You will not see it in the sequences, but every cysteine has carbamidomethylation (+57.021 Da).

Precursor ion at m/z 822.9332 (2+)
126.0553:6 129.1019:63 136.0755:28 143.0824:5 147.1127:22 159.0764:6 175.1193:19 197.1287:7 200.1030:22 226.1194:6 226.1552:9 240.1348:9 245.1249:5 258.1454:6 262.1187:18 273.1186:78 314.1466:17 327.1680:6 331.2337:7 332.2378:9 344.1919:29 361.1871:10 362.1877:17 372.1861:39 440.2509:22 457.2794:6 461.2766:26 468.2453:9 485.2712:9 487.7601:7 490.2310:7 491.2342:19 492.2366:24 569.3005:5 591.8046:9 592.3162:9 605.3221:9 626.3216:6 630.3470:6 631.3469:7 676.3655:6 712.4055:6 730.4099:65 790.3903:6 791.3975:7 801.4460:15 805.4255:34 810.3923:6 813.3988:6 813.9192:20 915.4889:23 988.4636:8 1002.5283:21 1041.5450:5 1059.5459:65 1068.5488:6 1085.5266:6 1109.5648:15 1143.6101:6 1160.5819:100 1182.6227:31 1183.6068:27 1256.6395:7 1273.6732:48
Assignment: TGNVLTGSNAPTASNLK, 0.99
Molecular formula: C68H117N21O26
Theoretical neutral mass: 1643.8479 Da
Precursor mass error: +2.4 ppm
Explained intensity: 57%
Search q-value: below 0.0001
Residues the ladder does not order: T1-G2, P11-A13, S14-L16
Fragment annotation: 129.1019 y1-H2O+, 147.1127 y1+, 159.0764 b2+, 245.1249 a3+, 273.1186 b3+, 344.1919 a4+, 372.1861 b4+, 457.2794 a5+, 461.2766 y4+, 468.2453 b5-NH3+, 485.2712 b5+, 712.4055 y7-H2O+, 730.4099 y7+, 801.4460 y8+, 813.9192 precursor-H2O++, 915.4889 y9+, 1002.5283 y10+, 1059.5459 y11+, 1160.5819 y12+, 1256.6395 y13-NH3+, 1273.6732 y13+

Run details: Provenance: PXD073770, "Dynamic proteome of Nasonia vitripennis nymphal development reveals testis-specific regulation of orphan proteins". Organism: Nasonia vitripennis. The enzyme used for digestion was trypsin. The mass spectrometer was Q Exactive HF.